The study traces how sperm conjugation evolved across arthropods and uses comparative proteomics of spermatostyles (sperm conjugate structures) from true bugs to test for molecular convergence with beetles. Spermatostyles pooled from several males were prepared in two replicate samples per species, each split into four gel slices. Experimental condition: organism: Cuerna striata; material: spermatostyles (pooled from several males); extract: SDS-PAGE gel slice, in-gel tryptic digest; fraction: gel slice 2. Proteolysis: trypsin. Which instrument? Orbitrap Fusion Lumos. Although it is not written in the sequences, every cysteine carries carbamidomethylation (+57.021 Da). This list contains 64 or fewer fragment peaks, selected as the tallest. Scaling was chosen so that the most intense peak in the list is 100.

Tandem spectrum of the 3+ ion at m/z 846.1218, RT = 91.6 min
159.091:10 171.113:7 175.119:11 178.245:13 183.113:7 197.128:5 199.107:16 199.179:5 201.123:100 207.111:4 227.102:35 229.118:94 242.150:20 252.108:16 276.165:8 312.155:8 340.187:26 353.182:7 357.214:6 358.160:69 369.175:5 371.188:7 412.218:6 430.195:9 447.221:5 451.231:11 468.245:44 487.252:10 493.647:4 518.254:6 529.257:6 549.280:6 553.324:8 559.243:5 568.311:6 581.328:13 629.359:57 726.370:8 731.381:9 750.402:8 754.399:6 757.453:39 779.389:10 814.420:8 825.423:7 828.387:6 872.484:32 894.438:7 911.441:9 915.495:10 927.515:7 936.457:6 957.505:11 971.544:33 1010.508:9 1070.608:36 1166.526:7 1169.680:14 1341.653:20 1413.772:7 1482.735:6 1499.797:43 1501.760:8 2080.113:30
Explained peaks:
mz,ion
629.359,y6
757.453,y7 +K
872.484,y8 +D
971.544,y9 +V
1070.608,y10 +V
1169.680,y11 +V
1499.797,y14 +SNE
750.402,y14++
927.515,y17++ +LQI
2080.113,y19 +PE
229.118,b2 +DL
358.160,b3 +E
201.123,a2
197.128,int. VP
199.107,int. PE-CO
227.102,int. PE
242.150,int. LQ
340.187,int. PEL
353.182,int. ELQ-H2O
371.188,int. ELQ
412.218,int. PNSL
468.245,int. PELQ
581.328,int. PELQI
Possible sequences:
1. DLEVPELQISNEVVVDKPNSLAK	99%
PTMs: none
Elemental formula: C111H186N28O39
Calculated monoisotopic mass: 2535.3432 Da
Matched intensity: 69%
Bond coverage: 11 of 22